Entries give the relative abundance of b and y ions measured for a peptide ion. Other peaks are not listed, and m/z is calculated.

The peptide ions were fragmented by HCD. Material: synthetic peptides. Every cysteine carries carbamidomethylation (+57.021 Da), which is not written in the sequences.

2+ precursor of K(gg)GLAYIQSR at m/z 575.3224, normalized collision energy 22
175.119=10 y1+,
262.151=24 y2+,
300.167=30 b2+,
390.210=46 y3+,
413.251=72 b3+,
484.288=60 b4+,
503.294=46 y4+,
647.351=35 b5+,
666.357=77 y5+,
737.394=100 y6+,
760.435=32 b6+,
850.478=58 y7+,
888.494=25 b7+,
907.500=45 y8+

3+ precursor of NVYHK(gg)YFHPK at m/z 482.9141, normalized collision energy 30
147.113=7 y1+,
214.119=12 b2+,
244.166=68 y2+,
377.182=2 b3+,
381.224=8 y3+,
467.251=3 y6++,
514.241=1 b4+,
528.293=10 y4+,
535.780=33 y7++,
602.288=2 b8++,
617.312=100 y8++,
666.846=26 y9++,
691.356=20 y5+,
933.494=21 y6+,
1070.553=2 y7+

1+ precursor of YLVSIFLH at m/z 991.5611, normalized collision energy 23
156.077=7 y1+,
269.161=10 y2+,
277.155=2 b2+,
376.223=2 b3+,
416.229=100 y3+,
463.255=6 b4+,
529.313=9 y4+,
616.345=15 y5+,
715.414=8 y6+,
723.408=32 b6+,
836.492=26 b7+

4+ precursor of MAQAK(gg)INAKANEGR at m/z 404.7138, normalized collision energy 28
175.119=3 y1+,
203.085=22 b2+,
232.140=23 y2+,
322.663=4 b5++,
331.143=19 b3+,
337.683=19 y6++,
361.183=9 y3+,
373.201=38 y7++,
402.181=12 b4+,
405.558=7 y10+++,
429.237=8 y11+++,
430.223=100 y8++,
471.923=2 y12+++,
475.226=28 y4+,
486.765=77 y9++,
495.602=11 y13+++,
546.263=89 y5+,
607.834=25 y10++,
643.352=87 y11++,
674.358=24 y6+,
745.395=13 y7+,
859.438=12 y8+,
972.522=9 y9+

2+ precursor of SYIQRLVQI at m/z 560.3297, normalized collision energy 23
132.102=12 y1+,
251.103=36 b2+,
260.160=37 y2+,
359.229=4 y3+,
364.187=12 b3+,
381.219=11 b6++,
430.753=11 b7++,
435.282=21 y7++,
494.782=37 b8++,
628.414=11 y5+,
648.346=7 b5+,
756.473=32 y6+,
761.430=18 b6+,
860.499=100 b7+,
869.557=44 y7+,
988.557=17 b8+

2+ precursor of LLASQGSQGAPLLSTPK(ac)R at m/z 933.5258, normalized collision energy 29
175.119=3 y1+,
227.175=14 b2+,
298.213=6 b3+,
385.245=2 b4+,
442.277=23 y3+,
513.303=3 b5+,
543.325=12 y4+,
570.325=2 b6+,
630.357=30 y5+,
657.357=2 b7+,
741.407=2 y14++,
743.441=15 y6+,
842.437=2 b9+,
913.474=5 b10+,
953.578=100 y8+,
1024.615=9 y9+,
1081.636=41 y10+,
1209.695=17 y11+,
1296.727=15 y12+,
1353.749=35 y13+,
1481.807=6 y14+,
1568.839=3 y15+,
1639.876=5 y16+

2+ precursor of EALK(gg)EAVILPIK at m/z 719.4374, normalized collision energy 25
147.113=11 y1+,
201.087=13 b2+,
260.197=3 y2+,
314.171=5 b3+,
357.250=100 y3+,
470.334=46 y4+,
556.309=17 b4+,
562.856=40 y9++,
583.418=26 y5+,
589.843=2 b10++,
619.398=74 y10++,
654.916=9 y11++,
682.486=18 y6+,
685.352=8 b5+,
753.523=39 y7+,
756.389=6 b6+,
855.457=10 b7+,
882.566=68 y8+,
968.541=16 b8+,
1081.625=23 b9+,
1124.704=19 y9+,
1237.788=4 y10+,
1291.762=4 b11+